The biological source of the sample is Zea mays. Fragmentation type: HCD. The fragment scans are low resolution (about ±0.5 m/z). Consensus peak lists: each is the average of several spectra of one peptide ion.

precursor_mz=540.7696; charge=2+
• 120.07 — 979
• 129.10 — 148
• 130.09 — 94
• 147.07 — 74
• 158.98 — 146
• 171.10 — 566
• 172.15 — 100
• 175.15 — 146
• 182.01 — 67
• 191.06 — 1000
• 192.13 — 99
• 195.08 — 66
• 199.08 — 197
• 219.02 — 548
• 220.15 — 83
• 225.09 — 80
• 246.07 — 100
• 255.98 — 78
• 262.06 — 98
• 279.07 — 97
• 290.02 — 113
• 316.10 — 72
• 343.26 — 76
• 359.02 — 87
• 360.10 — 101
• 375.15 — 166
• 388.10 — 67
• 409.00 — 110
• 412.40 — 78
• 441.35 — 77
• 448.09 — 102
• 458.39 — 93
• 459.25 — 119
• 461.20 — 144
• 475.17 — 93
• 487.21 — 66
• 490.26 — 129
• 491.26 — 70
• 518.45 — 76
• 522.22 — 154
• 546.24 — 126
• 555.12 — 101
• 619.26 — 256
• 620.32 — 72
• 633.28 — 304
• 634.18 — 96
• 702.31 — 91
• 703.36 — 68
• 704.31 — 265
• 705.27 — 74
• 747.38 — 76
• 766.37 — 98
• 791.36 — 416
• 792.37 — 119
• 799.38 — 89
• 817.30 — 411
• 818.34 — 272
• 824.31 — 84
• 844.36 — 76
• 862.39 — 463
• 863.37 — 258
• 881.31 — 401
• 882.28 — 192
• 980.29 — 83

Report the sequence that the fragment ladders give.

The precursor ion at m/z 540.7696 carries charge 2+, so its neutral mass is 1079.525 Da.

y series from the C-terminal end, starting value H2O + H+ (19.018):
y1 147.07: +128.05 = K/Q
y2 246.07: +99.00 = V
y3 360.10: +114.03 = N
y4 475.17: +115.07 = D
y5 546.24: +71.07 = A
y6 633.28: +87.04 = S
y7 704.31: +71.03 = A
y8 791.36: +87.05 = S
y9 862.39: +71.03 = A
The whole peptide (MH+) lies 218.14 above the last y ion, matching possibly A + F, or A + M(+15.99), or C + D, or M + S (order not shown)

b-ion series, N-terminus onward, starting at 1.007 (a proton):
b2 219.02: +218.01 = possibly A + F, or A + M(+15.99), or C + D, or M + S (order not shown)
b3 290.02: +71.00 = A
b5 448.09: +158.07 = possibly A + S, or G + T (order not shown)

So far the sequence reads (218.01 Da)ASASADNV(K/Q), with masses in place of the unread parts.

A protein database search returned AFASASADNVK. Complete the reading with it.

- AF: calculated 218.106, observed 218.01
The whole peptide comes to 1079.525 Da, against 1079.525 measured.

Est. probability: 0.99
Annotation:
ion	m/z
y1	147.07
y2	246.07
y3	360.10
y4	475.17
y5	546.24
y6	633.28
y7	704.31
y8	791.36
y9	862.39
b2	219.02
b3	290.02
b5	448.09
y1-H2O	129.10
y3-NH3	343.26
y9-H2O	844.36
b9-H2O	817.30
a2	191.06
a3	262.06
immonium F	120.07
y6 isotope	634.18
y7 isotope	705.27
y8 isotope	792.37
y9 isotope	863.37